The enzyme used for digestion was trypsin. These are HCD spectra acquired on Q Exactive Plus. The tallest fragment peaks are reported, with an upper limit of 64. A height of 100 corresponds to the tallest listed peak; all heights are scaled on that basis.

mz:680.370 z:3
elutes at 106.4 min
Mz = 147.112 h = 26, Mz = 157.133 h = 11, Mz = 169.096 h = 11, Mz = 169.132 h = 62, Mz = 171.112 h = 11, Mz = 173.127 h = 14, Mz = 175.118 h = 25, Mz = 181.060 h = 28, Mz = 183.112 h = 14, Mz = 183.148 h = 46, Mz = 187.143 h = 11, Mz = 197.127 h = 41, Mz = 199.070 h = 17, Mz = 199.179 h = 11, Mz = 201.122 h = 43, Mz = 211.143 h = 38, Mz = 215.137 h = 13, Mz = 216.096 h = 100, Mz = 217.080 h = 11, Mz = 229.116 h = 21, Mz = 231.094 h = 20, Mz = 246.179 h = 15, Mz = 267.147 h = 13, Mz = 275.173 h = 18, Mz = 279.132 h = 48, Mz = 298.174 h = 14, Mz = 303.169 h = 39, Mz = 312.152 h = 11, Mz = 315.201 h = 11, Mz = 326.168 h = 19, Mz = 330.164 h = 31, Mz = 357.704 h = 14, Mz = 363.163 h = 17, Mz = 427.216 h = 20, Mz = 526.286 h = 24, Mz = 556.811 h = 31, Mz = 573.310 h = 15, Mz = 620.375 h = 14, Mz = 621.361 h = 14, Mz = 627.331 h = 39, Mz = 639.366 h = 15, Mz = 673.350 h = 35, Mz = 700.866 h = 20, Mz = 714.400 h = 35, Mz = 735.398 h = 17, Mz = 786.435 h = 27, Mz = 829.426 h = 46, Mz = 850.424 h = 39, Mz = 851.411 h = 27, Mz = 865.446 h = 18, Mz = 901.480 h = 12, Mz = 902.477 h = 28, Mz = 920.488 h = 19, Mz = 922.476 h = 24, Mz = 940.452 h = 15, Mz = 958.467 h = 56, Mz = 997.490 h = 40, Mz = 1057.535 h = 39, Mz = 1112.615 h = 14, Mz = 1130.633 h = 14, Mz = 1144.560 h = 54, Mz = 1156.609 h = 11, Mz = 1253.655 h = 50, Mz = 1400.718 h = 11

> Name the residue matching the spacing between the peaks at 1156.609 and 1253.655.
The gap amounts to 97.046; the matching residue is proline (P) at residue mass 97.053.

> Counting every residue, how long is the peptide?
Residues: 18.

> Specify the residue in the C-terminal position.
That is lysine (K).

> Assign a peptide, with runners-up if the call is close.
IPVTEVFPVVEDGRWPAK
Estimated confidence: very strong
Could also be: none close

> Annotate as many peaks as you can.
- y8, 958.467
- y11, 1253.655
- y7, 829.426
- a2, 183.148
- y2-NH3, 201.122
- y11++, 627.331
- y9, 1057.535
- b2, 211.143
- int(PVTEVF), 673.350
- y6, 714.400
- int(VTE), 330.164
- b16-H2O++, 902.477
- b7, 786.435
- y1, 147.112
- int(PVTEV), 526.286
- y12++, 700.866
- int(PVTE), 427.216
- y15++, 865.446
- y8-H2O, 940.452
- b6, 639.366
- y6++, 357.704
- b6-H2O, 621.361
- y3-NH3, 298.174
- y12, 1400.718
- int(VTE-H2O), 312.152
- y3, 315.201
- y10, 1156.609

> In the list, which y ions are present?
y1, y3, y6, y7, y8, y9, y10, y11, y12 and y15.